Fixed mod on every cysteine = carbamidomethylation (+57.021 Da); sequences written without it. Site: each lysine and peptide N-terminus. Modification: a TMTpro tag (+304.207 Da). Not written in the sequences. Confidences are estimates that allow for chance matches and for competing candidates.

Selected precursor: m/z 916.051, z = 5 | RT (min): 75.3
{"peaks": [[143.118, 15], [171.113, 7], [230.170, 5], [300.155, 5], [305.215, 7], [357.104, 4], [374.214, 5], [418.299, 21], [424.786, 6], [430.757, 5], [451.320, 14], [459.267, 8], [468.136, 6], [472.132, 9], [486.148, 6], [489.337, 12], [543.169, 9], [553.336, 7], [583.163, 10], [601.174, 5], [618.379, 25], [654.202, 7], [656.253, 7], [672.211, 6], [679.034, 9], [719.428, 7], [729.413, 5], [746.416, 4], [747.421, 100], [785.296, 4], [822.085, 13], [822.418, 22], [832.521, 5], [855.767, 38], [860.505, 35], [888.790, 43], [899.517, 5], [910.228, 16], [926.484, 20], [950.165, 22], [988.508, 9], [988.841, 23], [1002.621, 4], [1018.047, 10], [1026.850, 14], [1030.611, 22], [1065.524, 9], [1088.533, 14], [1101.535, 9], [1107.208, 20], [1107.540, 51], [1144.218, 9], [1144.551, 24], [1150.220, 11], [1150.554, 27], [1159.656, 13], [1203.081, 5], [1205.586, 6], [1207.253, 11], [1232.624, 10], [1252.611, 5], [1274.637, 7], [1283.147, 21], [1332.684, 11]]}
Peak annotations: 451.320 = y1, 424.786 = y4^2+, 553.336 = y6^2+, 1018.047 = y13^2+, 679.034 = y13^3+, 1232.624 = y17^2+, 822.085 = y17^3+, 1283.147 = y18^2+, 855.767 = y18^3+, 1332.684 = y19^2+, 888.790 = y19^3+, 926.484 = y20^3+, 950.165 = y21^3+, 988.508 = y22^3+, 1026.850 = y23^3+, 418.299 = b1, 489.337 = b2, 618.379 = b3, 747.421 = b4, 860.505 = b5, 1030.611 = b7, 1159.656 = b8, 1274.637 = y18-NH3^2+, 729.413 = b4-H2O, 899.517 = b6-H2O, 719.428 = a4, 1002.621 = a7, 143.118 = IG-CO internal, 171.113 = IG internal, 300.155 = EIG internal, 305.215 = intact tag, 822.418 = y17^3+ isotope, 988.841 = y22^3+ isotope
Peptide matches:
1. IAEEIGIEGS[Phospho]DDDALVTGEQDEELSRWEQEQIRK [0.98]
Cleavages seen: 18 of 33; Taxon: Homo sapiens; Measured neutral mass: 4575.219 Da

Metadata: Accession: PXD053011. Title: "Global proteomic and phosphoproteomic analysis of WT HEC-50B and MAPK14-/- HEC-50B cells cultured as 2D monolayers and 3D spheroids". Species sampled: Homo sapiens. Experimental condition: strain: HEC-50B; material: cells; time: 12 days culture; extract: phosphopeptides (Fe-NTA enrichment); mixed conditions: wild type and MAPK14 knockout, 2D monolayer and 3D spheroid; fraction: 4. Proteins were digested with trypsin. The instrument was Orbitrap Exploris 480, and the fragmentation method was HCD.